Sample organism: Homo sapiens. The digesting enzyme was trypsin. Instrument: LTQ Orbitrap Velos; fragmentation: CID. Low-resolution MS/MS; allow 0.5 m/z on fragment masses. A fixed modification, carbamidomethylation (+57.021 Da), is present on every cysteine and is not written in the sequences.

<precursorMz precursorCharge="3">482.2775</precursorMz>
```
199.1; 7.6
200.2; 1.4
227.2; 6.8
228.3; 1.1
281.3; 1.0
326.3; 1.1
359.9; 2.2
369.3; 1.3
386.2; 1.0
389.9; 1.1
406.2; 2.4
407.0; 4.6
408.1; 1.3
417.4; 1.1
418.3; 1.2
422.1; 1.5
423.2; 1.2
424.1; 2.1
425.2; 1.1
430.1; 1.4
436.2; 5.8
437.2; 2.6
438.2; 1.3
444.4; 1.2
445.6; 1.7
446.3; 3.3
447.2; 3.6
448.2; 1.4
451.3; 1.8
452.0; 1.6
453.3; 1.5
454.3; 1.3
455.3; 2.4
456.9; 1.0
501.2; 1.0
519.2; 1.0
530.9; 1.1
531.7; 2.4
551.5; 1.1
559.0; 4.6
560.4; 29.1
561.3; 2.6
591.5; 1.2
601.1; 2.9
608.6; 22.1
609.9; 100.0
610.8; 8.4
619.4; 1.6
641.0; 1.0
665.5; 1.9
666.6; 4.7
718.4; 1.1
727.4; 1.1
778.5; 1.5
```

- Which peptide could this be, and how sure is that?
  1) LLVGNDDVHIIAR[Label:13C(6)15N(4)] [0.99]

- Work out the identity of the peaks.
  199.1 is a2+ | 227.2 is b2+ | 359.9 is y6++ | 407.0 is y11+++ | 531.7 is y9++ | 560.4 is y10++ | 609.9 is y11++ | 666.6 is y12++

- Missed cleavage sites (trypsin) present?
  None.

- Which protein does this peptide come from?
  E3 ubiquitin-protein ligase HUWE1 (HUWE1, Q7Z6Z7), residues 2606 to 2618.

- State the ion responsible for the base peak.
  The peak at m/z 609.9 is assigned to y11++, which represents the last 11 residues (VGNDDVHIIAR), charge 2+.